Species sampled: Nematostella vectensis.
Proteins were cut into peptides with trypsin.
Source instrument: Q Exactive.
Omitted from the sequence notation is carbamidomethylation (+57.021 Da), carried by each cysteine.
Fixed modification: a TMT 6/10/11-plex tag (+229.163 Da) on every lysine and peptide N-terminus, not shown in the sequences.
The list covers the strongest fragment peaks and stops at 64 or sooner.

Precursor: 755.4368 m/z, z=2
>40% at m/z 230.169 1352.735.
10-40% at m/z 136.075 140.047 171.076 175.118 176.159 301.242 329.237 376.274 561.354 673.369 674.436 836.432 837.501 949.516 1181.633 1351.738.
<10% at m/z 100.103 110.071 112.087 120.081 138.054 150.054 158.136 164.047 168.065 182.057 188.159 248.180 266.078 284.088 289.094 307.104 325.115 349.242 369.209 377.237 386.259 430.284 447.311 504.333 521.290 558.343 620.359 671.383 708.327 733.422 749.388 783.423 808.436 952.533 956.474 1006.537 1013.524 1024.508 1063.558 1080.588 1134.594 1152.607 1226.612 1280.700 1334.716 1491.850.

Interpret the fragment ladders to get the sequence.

Precursor m/z 755.4368 at 2+ works out to 1508.859 Da neutral mass.

y ladder as read from the C-terminus, with water plus a proton (19.018) as the base:
y1 376.274: +357.256 = K(+229.16)
y2 447.311: +71.037 = A
y3 504.333: +57.022 = G
y4 561.354: +57.021 = G
y5 674.436: +113.082 = L/I
y6 837.501: +163.065 = Y
y7 952.533: +115.032 = D
y8 1080.588: +128.055 = Q
y9 1181.633: +101.045 = T
The gap from the last y ion to the whole peptide (MH+) is 328.23, which corresponds to V with the terminal +229.16

b ions in order from the N-terminus, measured from a proton (1.007):
b1 329.237: +328.230 = V with the terminal +229.16
b2 430.284: +101.047 = T
b3 558.343: +128.059 = Q
b4 673.369: +115.026 = D
b5 836.432: +163.063 = Y
b6 949.516: +113.084 = L/I
b7 1006.537: +57.021 = G
b8 1063.558: +57.021 = G
b9 1134.594: +71.036 = A
End of the b ladder to MH+ - H2O: 357.26 = K(+229.16)

This spectrum was matched to VTQDYLGGAK, which has a computed mass of 1508.860 Da. The mass differences alone cannot distinguish L from I.

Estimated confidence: 99%
Marked peaks:
| m/z | ion |
|---|---|
| 136.08 | Imm-Y |
| 230.17 | whole tag |
| 301.24 | a1 |
| 329.24 | b1 |
| 376.27 | y1 |
| 430.28 | b2 |
| 447.31 | y2 |
| 504.33 | y3 |
| 558.34 | b3 |
| 561.35 | y4 |
| 673.37 | b4 |
| 674.44 | y5 |
| 808.44 | a5 |
| 836.43 | b5 |
| 837.50 | y6 |
| 949.52 | b6 |
| 952.53 | y7 |
| 1006.54 | b7 |
| 1063.56 | b8 |
| 1080.59 | y8 |
| 1134.59 | b9 |
| 1181.63 | y9 |